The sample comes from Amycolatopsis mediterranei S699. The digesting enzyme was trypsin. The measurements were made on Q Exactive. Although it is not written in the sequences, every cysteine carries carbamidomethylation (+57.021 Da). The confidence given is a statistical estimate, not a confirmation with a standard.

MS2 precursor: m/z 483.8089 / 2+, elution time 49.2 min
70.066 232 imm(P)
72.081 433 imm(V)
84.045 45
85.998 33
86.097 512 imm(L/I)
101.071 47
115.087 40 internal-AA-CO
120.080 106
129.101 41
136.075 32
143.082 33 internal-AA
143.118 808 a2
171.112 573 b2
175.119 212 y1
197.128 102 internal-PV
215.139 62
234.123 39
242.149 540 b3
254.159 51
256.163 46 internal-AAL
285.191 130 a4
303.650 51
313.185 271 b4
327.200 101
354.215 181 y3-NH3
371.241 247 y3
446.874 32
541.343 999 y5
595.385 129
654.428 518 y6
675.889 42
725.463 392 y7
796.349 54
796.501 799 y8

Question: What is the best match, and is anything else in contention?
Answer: AVAALGLPVR (confidence 99%)

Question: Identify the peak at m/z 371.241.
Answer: The peak at m/z 371.241 is the ion y3, which here means the last 3 residues (PVR), charge 1+.

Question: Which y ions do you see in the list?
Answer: y1, y3, y5, y6, y7 and y8.

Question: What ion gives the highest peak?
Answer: The peak at m/z 541.343 is y5: the last 5 residues (GLPVR), charge 1+.